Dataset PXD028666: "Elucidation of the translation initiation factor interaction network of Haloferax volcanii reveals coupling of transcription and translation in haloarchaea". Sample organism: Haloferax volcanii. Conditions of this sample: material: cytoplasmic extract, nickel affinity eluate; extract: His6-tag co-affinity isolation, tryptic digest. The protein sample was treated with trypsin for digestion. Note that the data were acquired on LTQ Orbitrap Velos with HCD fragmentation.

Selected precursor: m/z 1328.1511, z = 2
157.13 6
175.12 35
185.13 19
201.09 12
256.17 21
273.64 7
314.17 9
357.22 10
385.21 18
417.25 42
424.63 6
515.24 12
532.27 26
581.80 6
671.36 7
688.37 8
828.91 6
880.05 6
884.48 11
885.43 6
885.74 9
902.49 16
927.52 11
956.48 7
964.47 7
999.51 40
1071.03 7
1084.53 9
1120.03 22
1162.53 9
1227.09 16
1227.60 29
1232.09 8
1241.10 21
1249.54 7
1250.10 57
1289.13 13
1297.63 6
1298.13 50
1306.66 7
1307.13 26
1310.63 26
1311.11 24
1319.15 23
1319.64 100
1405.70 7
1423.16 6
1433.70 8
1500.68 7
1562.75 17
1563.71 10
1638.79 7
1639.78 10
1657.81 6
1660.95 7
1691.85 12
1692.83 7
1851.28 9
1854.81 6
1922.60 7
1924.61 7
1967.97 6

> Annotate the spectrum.
175.12 -> y1, 417.25 -> y3, 532.27 -> y4, 688.37 -> y5, 964.47 -> y7, 185.13 -> b2, 256.17 -> b3, 385.21 -> b4, 884.48 -> b8, 999.51 -> b9, 1120.03 -> b19(2+), 1241.10 -> b21(2+), 515.24 -> y4-NH3, 1638.79 -> y13-H2O, 1227.09 -> y20-H2O(2+), 1232.09 -> b21-H2O(2+), 157.13 -> a2, 357.22 -> a4, 1319.15 -> precursor-H2O(2+), 1319.64 -> precursor-NH3(2+), 201.09 -> int(AE), 314.17 -> int(LAE), 1227.60 -> y20-H2O(2+) M+1, 1639.78 -> y13-H2O M+1

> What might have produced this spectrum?
ALAELTERDYATVEEFERDLER
Probability: 99%

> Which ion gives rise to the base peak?
At m/z 1319.64: precursor-NH3(2+), corresponding to the whole peptide after loss of ammonia.